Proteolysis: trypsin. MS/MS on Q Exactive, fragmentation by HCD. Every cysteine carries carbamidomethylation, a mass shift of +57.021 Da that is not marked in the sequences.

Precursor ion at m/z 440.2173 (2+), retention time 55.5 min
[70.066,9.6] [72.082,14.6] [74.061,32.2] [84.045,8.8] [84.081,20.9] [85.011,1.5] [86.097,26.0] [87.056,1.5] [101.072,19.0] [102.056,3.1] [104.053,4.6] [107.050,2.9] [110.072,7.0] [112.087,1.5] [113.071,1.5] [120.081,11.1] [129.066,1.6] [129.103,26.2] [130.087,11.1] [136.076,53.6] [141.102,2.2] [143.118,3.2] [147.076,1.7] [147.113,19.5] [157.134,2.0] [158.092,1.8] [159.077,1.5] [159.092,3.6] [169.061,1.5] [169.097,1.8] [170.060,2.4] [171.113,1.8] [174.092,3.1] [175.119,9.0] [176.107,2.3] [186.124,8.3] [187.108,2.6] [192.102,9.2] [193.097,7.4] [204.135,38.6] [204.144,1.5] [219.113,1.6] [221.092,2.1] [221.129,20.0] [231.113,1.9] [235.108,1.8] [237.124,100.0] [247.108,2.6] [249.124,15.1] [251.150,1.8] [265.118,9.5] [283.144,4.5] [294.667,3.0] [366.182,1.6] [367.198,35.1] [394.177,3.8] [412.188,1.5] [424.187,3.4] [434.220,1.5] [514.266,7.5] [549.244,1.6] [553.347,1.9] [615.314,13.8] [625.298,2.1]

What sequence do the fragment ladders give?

The precursor at m/z 440.2173 with charge 2+ has a neutral mass of 878.420 Da.

y series, C-terminal residue first, counted from water plus a proton (19.018):
y1 147.113: +128.095 = K
y2 204.135: +57.022 = G
y3 367.198: +163.063 = Y
y4 514.266: +147.068 = F
y5 615.314: +101.048 = T
Whole peptide (MH+) minus the last y ion: 264.11 = tentatively T + Y, order unknown

These singly charged ions give only part of the sequence: {264.11}TFYGK.

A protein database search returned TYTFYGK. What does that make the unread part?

264.11 = TY (calculated 264.111)
Whole peptide: calculated 878.417 Da, measured 878.420.

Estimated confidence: near certain, 98%
Fragment matches: y1 +K at 147.113, y2 +G at 204.135, y3 +Y at 367.198, y4 +F at 514.266, y5 +T at 615.314, b2 +TY at 265.118, y1-18 at 129.103, y1-17 at 130.087, y2-18 at 186.124, y2-17 at 187.108, y4-17^2 at 249.124, b2-18 at 247.108, a1 at 74.061, a2 at 237.124, internal YG-28 at 193.097, internal YG at 221.092, internal YTF-18 at 394.177, internal YTF at 412.188, imm K-17 at 84.081, imm F at 120.081, imm Y at 136.076